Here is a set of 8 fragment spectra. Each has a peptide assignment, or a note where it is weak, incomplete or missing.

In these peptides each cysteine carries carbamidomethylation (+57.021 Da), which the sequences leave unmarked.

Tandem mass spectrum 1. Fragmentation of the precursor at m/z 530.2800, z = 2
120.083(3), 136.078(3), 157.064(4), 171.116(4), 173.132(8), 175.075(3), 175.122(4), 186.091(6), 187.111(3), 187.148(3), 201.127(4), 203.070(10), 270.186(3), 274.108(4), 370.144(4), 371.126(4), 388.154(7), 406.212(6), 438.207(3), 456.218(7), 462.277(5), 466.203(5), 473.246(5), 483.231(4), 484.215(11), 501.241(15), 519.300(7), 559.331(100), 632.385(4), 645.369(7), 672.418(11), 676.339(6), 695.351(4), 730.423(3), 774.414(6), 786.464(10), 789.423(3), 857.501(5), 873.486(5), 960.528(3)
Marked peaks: b3 (274.108) | b4-NH3 (371.126)
Putative peptide: SN[Deamidated]ANLPSSLR (60%) or none of these (40%)
Precursor neutral mass: 1058.545 Da

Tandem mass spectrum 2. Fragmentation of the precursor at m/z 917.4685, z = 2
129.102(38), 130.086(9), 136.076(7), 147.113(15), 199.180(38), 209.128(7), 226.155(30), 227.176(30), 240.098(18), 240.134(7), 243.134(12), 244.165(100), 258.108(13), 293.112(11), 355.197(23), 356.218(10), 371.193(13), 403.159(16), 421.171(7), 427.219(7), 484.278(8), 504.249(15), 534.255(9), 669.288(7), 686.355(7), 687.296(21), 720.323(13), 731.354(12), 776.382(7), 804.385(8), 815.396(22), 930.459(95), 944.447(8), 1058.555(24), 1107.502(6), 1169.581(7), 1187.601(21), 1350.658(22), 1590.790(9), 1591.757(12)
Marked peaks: y1 (147.113) | y2 (244.165) | y4 (504.249) | y6 (720.323) | y8 (930.459) | y9 (1058.555) | y10 (1187.601) | y11 (1350.658) | y13++ (804.385) | b2 (227.176) | b3 (356.218) | b4 (484.278) | b6 (776.382) | y1-H2O (129.102) | y1-NH3 (130.086) | y2-H2O (226.155) | y3-H2O (355.197) | y7-H2O (815.396) | y10-H2O (1169.581) | y12-NH3++ (731.354) | a2 (199.180) | internal EQ-H2O (240.098) | internal LE (243.134) | internal EQ (258.108) | internal YE (293.112) | internal LEQ (371.193) | internal EQY-H2O (403.159) | internal EQY (421.171) | internal PLSE (427.219) | internal LEQY (534.255) | Imm-Y (136.076)
Putative peptide: ILEQYEKPLSEMEPK (99%)
Calculated mass: 1832.9230 Da; Organism: Homo sapiens; Precursor neutral mass: 1832.922 Da

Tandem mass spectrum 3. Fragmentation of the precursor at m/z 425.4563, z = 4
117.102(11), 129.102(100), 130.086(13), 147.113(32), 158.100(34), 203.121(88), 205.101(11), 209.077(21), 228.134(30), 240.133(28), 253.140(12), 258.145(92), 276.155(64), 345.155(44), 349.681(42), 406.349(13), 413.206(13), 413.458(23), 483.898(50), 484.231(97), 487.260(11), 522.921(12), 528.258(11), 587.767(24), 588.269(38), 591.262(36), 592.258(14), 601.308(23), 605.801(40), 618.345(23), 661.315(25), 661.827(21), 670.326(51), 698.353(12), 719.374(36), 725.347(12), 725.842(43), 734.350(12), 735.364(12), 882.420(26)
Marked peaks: y1 (147.113) | y2 (276.155) | y5 (591.262) | y7 (882.420) | y10++ (605.801) | y11++ (670.326) | y12++ (734.350) | y13+++ (522.921) | y1-H2O (129.102) | y1-NH3 (130.086) | y2-H2O (258.145) | y11-H2O++ (661.315) | y12-H2O++ (725.347) | y12-NH3++ (725.842) | a2 (203.121) | internal VQ (228.134)
Putative peptide: MVQEAEKYKAEDEK isolated at M+1 (90%)
Calculated mass: 1696.7978 Da; Organism: Homo sapiens; Precursor neutral mass: 1697.796 Da (M+1 peak)

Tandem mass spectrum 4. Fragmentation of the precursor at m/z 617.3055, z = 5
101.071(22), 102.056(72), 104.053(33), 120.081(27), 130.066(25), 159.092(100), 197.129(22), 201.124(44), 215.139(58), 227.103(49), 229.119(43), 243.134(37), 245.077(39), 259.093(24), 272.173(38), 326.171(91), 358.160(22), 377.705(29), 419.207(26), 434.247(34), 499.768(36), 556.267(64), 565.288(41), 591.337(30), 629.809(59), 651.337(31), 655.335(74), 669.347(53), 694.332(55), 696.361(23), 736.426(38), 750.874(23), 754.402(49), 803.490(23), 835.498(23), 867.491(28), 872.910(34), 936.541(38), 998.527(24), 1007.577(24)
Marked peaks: y2 (272.173) | y3 (419.207) | y4 (556.267) | y5 (655.335) | y6 (754.402) | y6++ (377.705) | y7 (867.491) | y7++ (434.247) | y8 (998.527) | y8++ (499.768) | y9++ (565.288) | y10++ (629.809) | y11++ (694.332) | y12++ (750.874) | y14++ (872.910) | b2 (243.134) | b6 (669.347) | y5-CH4SO (591.337) | y7-CH4SO (803.490) | b3-H2O (326.171) | b6-H2O (651.337) | a1 (102.056) | a2 (215.139) | internal EV-CO (201.124) | internal PE (227.103) | internal EV (229.119) | internal DE (245.077) | internal EE (259.093) | internal LDE (358.160) | internal PEVLQE (696.361) | Imm-Q (101.071) | Imm-M (104.053) | Imm-W (159.092)
Putative peptide: ELTPEVLQEWLDELEEMMLVVHM[Oxidation]PR (99%)
Calculated mass: 3081.4861 Da; Organism: Homo sapiens; Precursor neutral mass: 3081.491 Da

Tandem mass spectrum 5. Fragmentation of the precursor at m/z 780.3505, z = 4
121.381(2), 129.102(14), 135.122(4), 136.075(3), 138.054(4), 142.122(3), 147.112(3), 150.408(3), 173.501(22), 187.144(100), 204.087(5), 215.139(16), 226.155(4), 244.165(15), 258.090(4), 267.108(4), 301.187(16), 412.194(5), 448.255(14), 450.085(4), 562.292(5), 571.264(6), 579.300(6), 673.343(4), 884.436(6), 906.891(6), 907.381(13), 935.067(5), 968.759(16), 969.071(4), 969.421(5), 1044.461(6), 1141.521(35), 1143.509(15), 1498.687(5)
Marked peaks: y1 (147.112) | y2 (244.165) | y3 (301.187) | y4 (448.255) | y5 (579.300) | y8 (884.436) | y9 (1044.461) | y10 (1141.521) | y10++ (571.264) | y15++ (906.891) | b2 (215.139) | y1-H2O (129.102) | y2-H2O (226.155) | a2 (187.144) | internal PC (258.090) | internal EH (267.108) | Imm-Y (136.075)
Putative peptide: TLTSGGHAEHEGKPYCNHPCYAAMFGPK isolated at M+1 (85%) or none of these (15%)
Calculated mass: 3116.3691 Da; Organism: Homo sapiens; Precursor neutral mass: 3117.373 Da (M+1 peak)

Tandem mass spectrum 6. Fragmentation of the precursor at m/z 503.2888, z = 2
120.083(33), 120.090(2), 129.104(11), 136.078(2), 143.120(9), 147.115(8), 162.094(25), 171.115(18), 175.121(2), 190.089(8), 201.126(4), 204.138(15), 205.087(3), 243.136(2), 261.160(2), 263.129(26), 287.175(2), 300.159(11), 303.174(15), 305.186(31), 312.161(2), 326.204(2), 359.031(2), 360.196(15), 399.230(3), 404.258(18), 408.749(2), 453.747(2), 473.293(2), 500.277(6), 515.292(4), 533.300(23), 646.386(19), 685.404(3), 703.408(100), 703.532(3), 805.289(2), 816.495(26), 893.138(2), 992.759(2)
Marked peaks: y1 (147.115) | y2 (204.138) | y3 (305.186) | y4 (404.258) | y5 (533.300) | y6 (646.386) | y7 (703.408) | y8 (816.495) | y8++ (408.749) | b1 (190.089) | b2 (303.174) | b3 (360.196) | y1-H2O (129.104) | y3-H2O (287.175) | y5-H2O (515.292) | y7-H2O (685.404) | a1 (162.094) | internal LG-CO (143.120) | internal LG (171.115) | internal VT (201.126) | internal LE (243.136) | internal GLE (300.159) | internal GLEV (399.230) | Imm-F (120.083)
Putative peptide: [Acetyl]-FLGLEVTGK (99%)
Calculated mass: 1004.5542 Da; Precursor neutral mass: 1004.563 Da

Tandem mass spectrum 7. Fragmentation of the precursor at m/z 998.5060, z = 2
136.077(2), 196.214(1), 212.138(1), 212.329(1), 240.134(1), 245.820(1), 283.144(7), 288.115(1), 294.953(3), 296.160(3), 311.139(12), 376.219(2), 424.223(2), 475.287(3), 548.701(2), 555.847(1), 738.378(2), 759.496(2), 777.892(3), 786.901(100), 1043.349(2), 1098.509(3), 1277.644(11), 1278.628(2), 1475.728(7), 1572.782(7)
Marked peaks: y3 (376.219) | y4 (475.287) | y12 (1277.644) | y14 (1475.728) | y14++ (738.378) | y15 (1572.782) | y15++ (786.901) | b2 (311.139) | b3 (424.223) | y15-H2O++ (777.892) | a2 (283.144) | internal PPT (296.160) | Imm-Y (136.077)
Putative peptide: FYLPPTPGSEFIGDVTQK (90%)
Calculated mass: 1994.9989 Da; Organism: Homo sapiens; Precursor neutral mass: 1994.997 Da

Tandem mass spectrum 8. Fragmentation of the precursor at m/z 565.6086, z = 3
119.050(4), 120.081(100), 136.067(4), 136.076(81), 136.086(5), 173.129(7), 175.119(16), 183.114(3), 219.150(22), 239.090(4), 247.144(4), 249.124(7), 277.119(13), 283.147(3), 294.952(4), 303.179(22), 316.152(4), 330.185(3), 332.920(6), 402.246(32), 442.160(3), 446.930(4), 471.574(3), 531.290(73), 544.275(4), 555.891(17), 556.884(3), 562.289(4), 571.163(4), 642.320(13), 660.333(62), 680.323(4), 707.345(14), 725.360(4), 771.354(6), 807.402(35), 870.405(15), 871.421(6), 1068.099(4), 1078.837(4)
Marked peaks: y1 (175.119) | y2 (303.179) | y3 (402.246) | y4 (531.290) | y5 (660.333) | y6 (807.402) | b2 (247.144) | b5 (562.289) | y5-H2O (642.320) | b3-H2O (330.185) | b5-H2O (544.275) | b6-H2O (707.345) | b7-H2O (870.405) | a2 (219.150) | internal FT (249.124) | internal FE (277.119) | internal TVD (316.152) | internal DYY (442.160) | Imm-F (120.081) | Imm-Y (136.076)
Putative peptide: VFTVDYYFEEVQR (99%)
Calculated mass: 1693.7988 Da; Organism: Homo sapiens; Precursor neutral mass: 1693.804 Da

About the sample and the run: The sample material stems from Homo sapiens. Digestion was done with trypsin. Ions fragmented via HCD.